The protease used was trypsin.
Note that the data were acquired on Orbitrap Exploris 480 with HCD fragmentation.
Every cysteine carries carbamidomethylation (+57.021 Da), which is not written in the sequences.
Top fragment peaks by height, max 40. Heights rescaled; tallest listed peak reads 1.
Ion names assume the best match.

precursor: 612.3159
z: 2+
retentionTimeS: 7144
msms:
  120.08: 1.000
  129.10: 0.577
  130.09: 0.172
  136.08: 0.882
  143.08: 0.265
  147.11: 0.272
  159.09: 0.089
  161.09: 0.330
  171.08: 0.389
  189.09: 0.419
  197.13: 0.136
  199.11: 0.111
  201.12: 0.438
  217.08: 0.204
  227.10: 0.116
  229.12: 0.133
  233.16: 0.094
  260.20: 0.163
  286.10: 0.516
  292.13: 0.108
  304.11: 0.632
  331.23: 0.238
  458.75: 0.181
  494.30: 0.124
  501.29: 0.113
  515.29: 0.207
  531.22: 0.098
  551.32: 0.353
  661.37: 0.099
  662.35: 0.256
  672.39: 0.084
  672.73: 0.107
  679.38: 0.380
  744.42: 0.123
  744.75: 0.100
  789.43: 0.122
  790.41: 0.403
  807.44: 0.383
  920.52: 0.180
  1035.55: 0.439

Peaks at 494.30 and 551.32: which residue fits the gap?
Difference 57.02, in line with glycine (G) (residue mass 57.02).

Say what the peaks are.
136.08: Imm-Y, 304.11: b3, 129.10: y1-H2O, 286.10: b3-H2O, 1035.55: y9, 201.12: internal DL-CO, 189.09: b2, 790.41: y7-NH3, 171.08: b2-H2O, 807.44: y7, 679.38: y6, 551.32: y5, 161.09: a2, 147.11: y1, 662.35: y6-NH3, 331.23: y3, 217.08: internal TD, 920.52: y8, 130.09: y1-NH3, 260.20: y2, 229.12: internal DL, 494.30: y4, 292.13: internal GYA

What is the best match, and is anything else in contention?
STDLQQGYALK 99%

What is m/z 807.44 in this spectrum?
What appears at m/z 807.44 is y7, namely the last 7 residues (QQGYALK), charge 1+.

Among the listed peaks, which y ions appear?
y1, y2, y3, y4, y5, y6, y7, y8 and y9.

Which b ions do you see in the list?
b2 and b3.